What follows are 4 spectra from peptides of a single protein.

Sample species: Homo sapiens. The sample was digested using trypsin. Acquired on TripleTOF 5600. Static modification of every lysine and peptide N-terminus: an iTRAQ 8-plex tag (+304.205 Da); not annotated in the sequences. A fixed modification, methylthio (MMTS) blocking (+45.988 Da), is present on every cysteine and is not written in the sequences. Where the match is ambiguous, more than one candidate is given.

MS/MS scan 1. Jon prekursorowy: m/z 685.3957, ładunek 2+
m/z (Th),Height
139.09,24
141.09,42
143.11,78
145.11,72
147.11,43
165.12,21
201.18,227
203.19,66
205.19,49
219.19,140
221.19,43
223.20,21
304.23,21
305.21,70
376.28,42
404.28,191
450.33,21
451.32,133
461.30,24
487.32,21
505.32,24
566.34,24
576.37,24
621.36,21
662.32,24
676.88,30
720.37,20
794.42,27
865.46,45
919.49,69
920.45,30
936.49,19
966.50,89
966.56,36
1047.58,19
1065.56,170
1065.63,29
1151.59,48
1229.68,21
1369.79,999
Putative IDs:
1) VTANNDK [secure]
Fragment assignments: 451.32 = y1 | 566.34 = y2 | 794.42 = y4 | 865.46 = y5 | 966.50 = y6 | 404.28 = b1 | 505.32 = b2 | 576.37 = b3 | 919.49 = b6 | 487.32 = b2-18 | 376.28 = a1 | 676.88 = precursor-17^2 | 1369.79 = precursor

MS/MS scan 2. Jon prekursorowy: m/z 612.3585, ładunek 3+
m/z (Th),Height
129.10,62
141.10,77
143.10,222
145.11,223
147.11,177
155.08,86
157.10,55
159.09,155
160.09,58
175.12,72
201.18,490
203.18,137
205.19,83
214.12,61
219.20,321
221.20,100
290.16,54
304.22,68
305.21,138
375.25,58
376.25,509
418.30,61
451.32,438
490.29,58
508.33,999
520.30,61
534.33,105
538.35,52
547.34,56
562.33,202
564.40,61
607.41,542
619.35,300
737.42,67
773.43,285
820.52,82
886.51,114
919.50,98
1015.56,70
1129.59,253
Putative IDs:
1) AWGPGLEGGVVGK [secure]
Fragment assignments: 451.32 = y1 | 508.33 = y2 | 607.41 = y3 | 820.52 = y6 | 376.25 = b1 | 562.33 = b2 | 619.35 = b3 | 773.43 = b5 | 886.51 = b6 | 1015.56 = b7 | 1129.59 = b9 | 534.33 = a2 | 129.10 = int GV-28 | 155.08 = int GP | 157.10 = int GV | 214.12 = int GGV | 159.09 = W immonium | 305.21 = intact tag

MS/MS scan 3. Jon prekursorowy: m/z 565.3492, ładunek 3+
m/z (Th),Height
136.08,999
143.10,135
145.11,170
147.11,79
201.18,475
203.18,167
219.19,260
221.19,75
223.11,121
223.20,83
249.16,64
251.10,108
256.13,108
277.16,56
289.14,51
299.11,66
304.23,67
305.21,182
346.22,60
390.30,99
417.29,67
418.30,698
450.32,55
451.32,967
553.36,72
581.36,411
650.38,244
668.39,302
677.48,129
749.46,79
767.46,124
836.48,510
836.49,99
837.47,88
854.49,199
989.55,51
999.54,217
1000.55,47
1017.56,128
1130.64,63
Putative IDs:
1) LYSVSYLLK [secure]
Fragment assignments: 451.32 = y1 | 677.48 = y3 | 418.30 = b1 | 581.36 = b2 | 668.39 = b3 | 767.46 = b4 | 854.49 = b5 | 1017.56 = b6 | 1130.64 = b7 | 650.38 = b3-18 | 836.48 = b5-18 | 999.54 = b6-18 | 390.30 = a1 | 553.36 = a2 | 223.11 = int YS-28 | 251.10 = int YS | 136.08 = Y immonium | 305.21 = intact tag

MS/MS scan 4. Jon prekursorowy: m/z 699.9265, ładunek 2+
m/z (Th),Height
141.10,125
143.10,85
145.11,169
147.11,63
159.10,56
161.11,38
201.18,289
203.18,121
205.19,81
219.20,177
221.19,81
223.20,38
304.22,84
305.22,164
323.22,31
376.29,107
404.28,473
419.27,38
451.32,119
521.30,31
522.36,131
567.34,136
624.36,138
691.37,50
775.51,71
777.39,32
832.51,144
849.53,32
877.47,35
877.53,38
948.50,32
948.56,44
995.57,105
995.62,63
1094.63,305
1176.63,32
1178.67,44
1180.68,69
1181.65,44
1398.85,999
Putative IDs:
1) VYGPGVAK [probable]
Fragment assignments: 451.32 = y1 | 522.36 = y2 | 775.51 = y5 | 832.51 = y6 | 995.57 = y7 | 404.28 = b1 | 567.34 = b2 | 624.36 = b3 | 948.56 = b7 | 376.29 = a1 | 1398.85 = precursor

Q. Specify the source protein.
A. Filamin-A (FLNA, P21333).